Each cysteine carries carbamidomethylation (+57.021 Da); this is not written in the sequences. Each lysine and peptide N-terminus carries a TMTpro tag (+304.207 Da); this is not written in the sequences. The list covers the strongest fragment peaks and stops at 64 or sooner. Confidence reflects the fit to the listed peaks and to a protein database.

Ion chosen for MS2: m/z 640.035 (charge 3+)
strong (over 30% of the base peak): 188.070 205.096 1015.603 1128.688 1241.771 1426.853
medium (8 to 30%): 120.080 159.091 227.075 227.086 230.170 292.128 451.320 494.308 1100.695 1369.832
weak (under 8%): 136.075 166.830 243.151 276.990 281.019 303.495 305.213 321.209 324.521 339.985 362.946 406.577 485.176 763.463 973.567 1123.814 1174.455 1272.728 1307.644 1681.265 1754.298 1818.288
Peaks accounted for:
- b4, 1128.688
- b7, 1426.853
- b5, 1241.771
- y1, 205.096
- b3, 1015.603
- b6, 1369.832
- a4, 1100.695
- y2, 292.128
- imm(W), 159.091
- imm(Y), 136.075
- tag ion, 305.213
- b8 2+, 763.463
Top candidate: DKYILQGVTSW, secure, 99%
Theoretical neutral mass: 1917.0857 Da | Intensity explained: 64% | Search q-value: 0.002 | From protein: Plasminogen (Plg, Q01177) | Location: 772-782

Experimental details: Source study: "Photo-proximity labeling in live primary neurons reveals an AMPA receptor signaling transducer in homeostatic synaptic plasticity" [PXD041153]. The sample is from Rattus norvegicus. Photo-proximity labeling with antibody-conjugated flavin photocatalysts was used in live primary rat neurons to biotinylate and recover proteins near the GluA1 subunit of AMPA receptors. Enriched proteins were quantified by TMT multiplexed proteomics to find interactors, leading to a calcium sensor involved in homeostatic plasticity. Protease used: trypsin. Spectra were acquired on Orbitrap Exploris 480. Fragment m/z values are singly charged equivalents where a charge could be assigned, and as recorded otherwise.